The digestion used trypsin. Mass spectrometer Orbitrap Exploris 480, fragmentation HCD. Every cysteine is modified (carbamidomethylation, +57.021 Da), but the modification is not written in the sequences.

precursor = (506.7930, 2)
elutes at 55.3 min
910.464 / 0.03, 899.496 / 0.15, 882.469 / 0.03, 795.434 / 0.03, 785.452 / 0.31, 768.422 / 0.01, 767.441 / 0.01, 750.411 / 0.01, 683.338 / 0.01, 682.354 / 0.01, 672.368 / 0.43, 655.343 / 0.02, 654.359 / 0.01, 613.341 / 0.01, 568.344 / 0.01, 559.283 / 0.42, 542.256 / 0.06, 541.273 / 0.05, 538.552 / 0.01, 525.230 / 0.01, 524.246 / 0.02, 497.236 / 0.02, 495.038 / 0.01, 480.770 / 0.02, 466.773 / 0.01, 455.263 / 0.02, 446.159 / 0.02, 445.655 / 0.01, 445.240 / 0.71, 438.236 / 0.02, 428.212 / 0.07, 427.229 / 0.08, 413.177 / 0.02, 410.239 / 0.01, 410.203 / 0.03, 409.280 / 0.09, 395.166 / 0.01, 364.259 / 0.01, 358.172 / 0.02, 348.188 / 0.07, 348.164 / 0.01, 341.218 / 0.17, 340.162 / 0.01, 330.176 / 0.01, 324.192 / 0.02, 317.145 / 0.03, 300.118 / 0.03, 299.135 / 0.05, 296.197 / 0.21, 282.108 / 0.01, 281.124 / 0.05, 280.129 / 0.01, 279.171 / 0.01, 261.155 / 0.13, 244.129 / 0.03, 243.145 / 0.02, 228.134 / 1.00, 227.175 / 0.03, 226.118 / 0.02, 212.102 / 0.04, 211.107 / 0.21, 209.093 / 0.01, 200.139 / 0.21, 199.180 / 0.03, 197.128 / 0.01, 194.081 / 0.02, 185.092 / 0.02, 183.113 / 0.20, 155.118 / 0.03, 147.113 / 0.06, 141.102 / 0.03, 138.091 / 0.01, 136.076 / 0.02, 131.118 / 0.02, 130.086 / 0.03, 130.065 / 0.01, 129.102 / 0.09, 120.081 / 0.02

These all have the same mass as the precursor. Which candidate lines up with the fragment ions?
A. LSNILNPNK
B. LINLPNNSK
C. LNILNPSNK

Best fit: C

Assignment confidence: very high, 99%
Assigned peaks: 147.11 [y1+]; 261.16 [y2+]; 348.19 [y3+]; 445.24 [y4+]; 559.28 [y5+]; 672.37 [y6+]; 785.45 [y7+]; 899.50 [y8+]; 228.13 [b2+]; 341.22 [b3+]; 568.34 [b5+]; 129.10 [y1-H2O+]; 130.09 [y1-NH3+]; 243.15 [y2-H2O+]; 244.13 [y2-NH3+]; 330.18 [y3-H2O+]; 427.23 [y4-H2O+]; 428.21 [y4-NH3+]; 541.27 [y5-H2O+]; 542.26 [y5-NH3+]; 654.36 [y6-H2O+]; 655.34 [y6-NH3+]; 767.44 [y7-H2O+]; 768.42 [y7-NH3+]; 882.47 [y8-NH3+]; 211.11 [b2-NH3+]; 324.19 [b3-NH3+]; 200.14 [a2+]; 185.09 [int(PS)]; 199.18 [int(IL-CO)]; 212.10 [int(NP)]; 227.18 [int(IL)]; 281.12 [int(NPS-H2O)]; 299.14 [int(NPS)]; 413.18 [int(NPSN)]; 455.26 [int(NILN)]